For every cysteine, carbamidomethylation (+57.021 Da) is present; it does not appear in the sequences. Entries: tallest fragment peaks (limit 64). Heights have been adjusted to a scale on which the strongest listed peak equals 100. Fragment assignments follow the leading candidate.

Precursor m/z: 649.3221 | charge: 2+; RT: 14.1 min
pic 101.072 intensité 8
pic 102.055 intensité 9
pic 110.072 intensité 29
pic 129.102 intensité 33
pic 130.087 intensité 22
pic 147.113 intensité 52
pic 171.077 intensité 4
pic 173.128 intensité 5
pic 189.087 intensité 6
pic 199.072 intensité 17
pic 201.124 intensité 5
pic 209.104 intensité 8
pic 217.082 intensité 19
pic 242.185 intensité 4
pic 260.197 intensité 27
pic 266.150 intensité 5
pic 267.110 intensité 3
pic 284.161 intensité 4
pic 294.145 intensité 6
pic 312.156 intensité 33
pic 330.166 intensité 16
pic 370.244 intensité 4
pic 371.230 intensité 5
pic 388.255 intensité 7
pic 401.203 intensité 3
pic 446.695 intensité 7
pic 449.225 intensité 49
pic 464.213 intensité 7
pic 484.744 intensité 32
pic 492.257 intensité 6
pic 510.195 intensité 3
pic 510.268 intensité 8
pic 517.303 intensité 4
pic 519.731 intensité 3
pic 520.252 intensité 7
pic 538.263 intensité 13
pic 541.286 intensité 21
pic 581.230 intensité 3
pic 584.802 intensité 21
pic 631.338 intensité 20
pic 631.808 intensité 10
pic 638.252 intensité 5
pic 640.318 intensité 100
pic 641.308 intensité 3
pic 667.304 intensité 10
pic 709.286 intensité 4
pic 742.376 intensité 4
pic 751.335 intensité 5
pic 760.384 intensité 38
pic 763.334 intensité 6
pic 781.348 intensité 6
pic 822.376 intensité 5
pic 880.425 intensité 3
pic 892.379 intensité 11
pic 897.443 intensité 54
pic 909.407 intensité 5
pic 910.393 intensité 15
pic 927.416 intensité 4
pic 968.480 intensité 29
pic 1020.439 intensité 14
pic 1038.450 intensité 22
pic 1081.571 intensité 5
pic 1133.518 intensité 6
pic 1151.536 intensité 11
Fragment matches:
y1: 147.11
y2: 260.20
y3: 388.26
y4: 517.30
y5: 631.34
y6: 760.38
y7: 897.44
y7++: 449.23
y8: 968.48
y8++: 484.74
y9: 1081.57
y9++: 541.29
y10++: 584.80
b2: 217.08
b3: 330.17
b4: 401.20
b5: 538.26
b6: 667.30
b7: 781.35
b8: 910.39
b9: 1038.45
b9++: 519.73
b10: 1151.54
y1-H2O: 129.10
y1-NH3: 130.09
y2-H2O: 242.19
y3-H2O: 370.24
y3-NH3: 371.23
y6-H2O: 742.38
b2-H2O: 199.07
b3-H2O: 312.16
b5-H2O: 520.25
b7-H2O: 763.33
b8-H2O: 892.38
b8-H2O++: 446.70
b9-H2O: 1020.44
b10-H2O: 1133.52
a1: 102.06
a2: 189.09
a5: 510.27
precursor-H2O++: 640.32
internal-SL-CO: 173.13
internal-SL: 201.12
internal-AH: 209.10
internal-HE: 267.11
internal-HENE: 510.20
imm Q: 101.07
imm H: 110.07
Putative IDs: {"ESLAHENEQLK": 0.99}
Molecular formula: C54H88N16O21; Calculated monoisotopic mass: 1296.6310 Da; Mass error: -1.0 ppm; Backbone bonds with an ion: 10 of 10; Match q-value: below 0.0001; Protein: Cell division protein ZapB (zapB, Q7MYB8); Measured neutral mass: 1296.630 Da; Residues the ladder does not order: none

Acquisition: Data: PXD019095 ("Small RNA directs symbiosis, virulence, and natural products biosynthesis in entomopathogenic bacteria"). Organism(s): Photorhabdus laumondii. Protease for the digest: trypsin. MS/MS acquired on Q Exactive.